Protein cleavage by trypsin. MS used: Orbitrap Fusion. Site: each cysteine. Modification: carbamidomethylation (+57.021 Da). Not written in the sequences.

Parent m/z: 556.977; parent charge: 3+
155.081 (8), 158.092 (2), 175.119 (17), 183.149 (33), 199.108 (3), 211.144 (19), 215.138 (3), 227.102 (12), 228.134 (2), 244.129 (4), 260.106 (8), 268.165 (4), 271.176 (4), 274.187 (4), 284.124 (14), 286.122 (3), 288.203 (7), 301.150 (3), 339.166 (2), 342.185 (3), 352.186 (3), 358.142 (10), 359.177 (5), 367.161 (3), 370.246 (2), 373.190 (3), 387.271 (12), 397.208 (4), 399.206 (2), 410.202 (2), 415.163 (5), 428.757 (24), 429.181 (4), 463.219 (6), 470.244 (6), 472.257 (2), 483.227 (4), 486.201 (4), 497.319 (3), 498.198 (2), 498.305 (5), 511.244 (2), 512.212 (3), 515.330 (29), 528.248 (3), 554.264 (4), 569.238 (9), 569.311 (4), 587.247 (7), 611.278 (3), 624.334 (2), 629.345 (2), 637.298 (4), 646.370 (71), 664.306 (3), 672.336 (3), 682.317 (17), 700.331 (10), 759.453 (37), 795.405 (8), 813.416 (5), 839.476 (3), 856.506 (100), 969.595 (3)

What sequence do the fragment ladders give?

The neutral mass of the precursor (m/z 556.977, 3+) is 1667.909 Da.

y series, read from the C-terminus, beginning at water plus a proton (19.018):
y1 175.119: +156.101 = R
y2 288.203: +113.084 = L/I
y3 387.271: +99.068 = V
y4 515.330: +128.059 = Q
y5 646.370: +131.040 = M
y6 759.453: +113.083 = L/I
y7 856.506: +97.053 = P
y8 969.595: +113.089 = L/I
From the last y ion to the intact peptide (MH+): 699.32 = a gap that this step does not resolve

b series (read from the N-terminus; start 1.007, a proton):
b2 155.081: +154.074 = possibly G + P (order not shown)
b3 284.124: +129.043 = E
b4 415.163: +131.039 = M
b5 486.201: +71.038 = A
b6 587.247: +101.046 = T
b7 700.331: +113.084 = L/I
b8 813.416: +113.085 = L/I

These steps get as far as [154.074]EMATLLPLMQVLR, leaving the gaps open. L is written for L/I.

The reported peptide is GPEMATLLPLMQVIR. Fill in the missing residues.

The gap of 154.074 is GP, calculated 154.074.
Its calculated mass is 1667.910 Da, and the precursor gives 1667.909.

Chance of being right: 0.99
Matched peaks: 175.12 y1+ | 288.20 y2+ | 387.27 y3+ | 515.33 y4+ | 646.37 y5+ | 759.45 y6+ | 856.51 y7+ | 428.76 y7++ | 969.60 y8+ | 155.08 b2+ | 284.12 b3+ | 415.16 b4+ | 486.20 b5+ | 587.25 b6+ | 700.33 b7+ | 813.42 b8+ | 158.09 y1-NH3+ | 271.18 y2-NH3+ | 370.25 y3-NH3+ | 497.32 y4-H2O+ | 498.31 y4-NH3+ | 629.35 y5-NH3+ | 839.48 y7-NH3+ | 569.24 b6-H2O+ | 682.32 b7-H2O+ | 795.41 b8-H2O+ | 672.34 a7+ | 183.15 int. LP-CO | 199.11 int. PE-CO | 211.14 int. LP | 215.14 int. TL | 227.10 int. PE | 228.13 int. QV | 260.11 int. MQ | 342.19 int. PLM | 358.14 int. PEM | 359.18 int. MQV | 373.19 int. LMQ | 429.18 int. PEMA | 470.24 int. PLMQ | 472.26 int. LMQV | 569.31 int. PLMQV